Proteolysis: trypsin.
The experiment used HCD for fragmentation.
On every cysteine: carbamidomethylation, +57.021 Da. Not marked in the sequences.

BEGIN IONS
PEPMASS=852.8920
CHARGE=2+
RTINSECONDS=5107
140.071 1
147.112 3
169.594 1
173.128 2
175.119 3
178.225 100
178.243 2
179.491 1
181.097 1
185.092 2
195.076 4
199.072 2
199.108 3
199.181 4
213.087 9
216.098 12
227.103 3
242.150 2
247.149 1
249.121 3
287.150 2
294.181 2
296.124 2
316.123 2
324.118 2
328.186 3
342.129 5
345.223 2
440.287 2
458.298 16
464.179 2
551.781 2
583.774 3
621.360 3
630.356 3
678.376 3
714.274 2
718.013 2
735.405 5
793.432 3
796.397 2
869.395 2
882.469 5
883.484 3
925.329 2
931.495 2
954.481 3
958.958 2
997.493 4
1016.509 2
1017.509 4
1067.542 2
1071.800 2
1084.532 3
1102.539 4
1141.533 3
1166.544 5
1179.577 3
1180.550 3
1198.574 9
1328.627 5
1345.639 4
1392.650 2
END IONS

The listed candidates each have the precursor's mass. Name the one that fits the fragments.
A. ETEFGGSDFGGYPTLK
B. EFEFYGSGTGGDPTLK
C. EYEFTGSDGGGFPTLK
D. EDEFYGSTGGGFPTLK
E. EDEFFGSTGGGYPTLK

The answer is A, ETEFGGSDFGGYPTLK. Match counts for b and y ions: 11 for A, 3 for B, 2 for C, 2 for D and 5 for E.

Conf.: 99%
Peaks accounted for: y(1) 147.112, b(2)-H2O 213.087, b(3)-H2O 342.129, y(4)-H2O 440.287, y(4) 458.298, y(5) 621.360, y(6) 678.376, y(7) 735.405, y(8) 882.469, y(9) 997.493, y(10) 1084.532, y(11) 1141.533, y(12)-H2O 1180.550, y(12) 1198.574, y(13)-NH3 1328.627, y(13) 1345.639